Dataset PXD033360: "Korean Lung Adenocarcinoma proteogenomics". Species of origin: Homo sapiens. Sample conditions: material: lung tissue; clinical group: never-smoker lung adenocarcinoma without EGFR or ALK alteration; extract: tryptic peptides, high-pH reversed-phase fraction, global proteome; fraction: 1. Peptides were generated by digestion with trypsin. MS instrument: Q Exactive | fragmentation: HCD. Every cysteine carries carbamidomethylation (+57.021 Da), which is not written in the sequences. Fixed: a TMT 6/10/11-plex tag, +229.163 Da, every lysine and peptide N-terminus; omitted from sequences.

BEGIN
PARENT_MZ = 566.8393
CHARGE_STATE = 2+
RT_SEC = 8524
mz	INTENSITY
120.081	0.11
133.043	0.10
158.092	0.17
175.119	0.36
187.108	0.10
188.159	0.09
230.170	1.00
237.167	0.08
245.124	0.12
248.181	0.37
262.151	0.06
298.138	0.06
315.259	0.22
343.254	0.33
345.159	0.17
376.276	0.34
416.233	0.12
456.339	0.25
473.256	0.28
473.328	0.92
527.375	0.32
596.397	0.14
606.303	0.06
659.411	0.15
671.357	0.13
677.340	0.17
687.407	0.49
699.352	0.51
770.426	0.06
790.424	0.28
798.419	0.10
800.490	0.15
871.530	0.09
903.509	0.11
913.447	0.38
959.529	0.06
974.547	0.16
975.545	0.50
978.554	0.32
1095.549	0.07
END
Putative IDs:
  LLACIASR - almost certain
Mods: only the fixed ones
Formula: C46[13C]4H90N13[15N]O13S
Monoisotopic mass: 1131.6637 Da
Precursor error: +0.3 ppm
Share of listed intensity explained: 47%
Bond coverage: 7 of 7
Protein: Small ribosomal subunit protein eS8 (RPS8, P62241)
Protein positions: 171-178
Observed mass: 1131.664 Da
Ions assigned:
- 133.043: imm(C(cam))
- 158.092: y1-NH3+
- 175.119: y1+
- 230.170: tag ion
- 245.124: y2-NH3+
- 262.151: y2+
- 315.259: a1+
- 343.254: b1+
- 345.159: internal LAC
- 456.339: b2+
- 527.375: b3+
- 606.303: y5+
- 659.411: a4+
- 677.340: y6+
- 687.407: b4+
- 790.424: y7+
- 800.490: b5+
- 871.530: b6+